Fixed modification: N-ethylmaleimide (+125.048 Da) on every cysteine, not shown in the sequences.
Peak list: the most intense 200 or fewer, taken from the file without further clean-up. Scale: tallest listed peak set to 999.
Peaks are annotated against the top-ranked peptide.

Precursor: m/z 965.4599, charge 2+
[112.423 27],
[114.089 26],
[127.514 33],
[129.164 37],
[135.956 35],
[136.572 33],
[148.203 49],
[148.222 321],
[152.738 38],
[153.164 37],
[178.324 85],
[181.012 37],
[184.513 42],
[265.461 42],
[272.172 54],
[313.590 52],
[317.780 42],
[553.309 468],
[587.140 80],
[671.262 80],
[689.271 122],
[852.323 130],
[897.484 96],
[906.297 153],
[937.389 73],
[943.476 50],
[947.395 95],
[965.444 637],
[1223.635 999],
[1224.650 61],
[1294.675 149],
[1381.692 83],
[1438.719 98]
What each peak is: y13 (1223.635); y5 (553.309); y14 (1294.675); b8-H2O (689.271); y16 (1438.719); y9 (897.484); y15 (1381.692); y2 (272.172)
Putative IDs: {"TSESSGSAPASASGSLPPSPR": "fairly high, 90%"}
Molecular formula: C78H128N24O33; Monoisotopic mass: 1928.9076 Da; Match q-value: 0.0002; Species: Rhodotorula toruloides; Precursor neutral mass: 1928.905 Da; Order taken from the database: T1-S5, P9-A12, S13-L16, P17-S19, P20-R21

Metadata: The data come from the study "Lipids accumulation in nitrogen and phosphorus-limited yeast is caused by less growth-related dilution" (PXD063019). Species in the dataset: Yarrowia lipolytica and Rhodotorula toruloides. Conditions of this sample: strain: IFO0880; material: cells; method: label-free data-dependent acquisition, Orbitrap Fusion Lumos. The sample was digested using trypsin. Method used for fragmentation: HCD.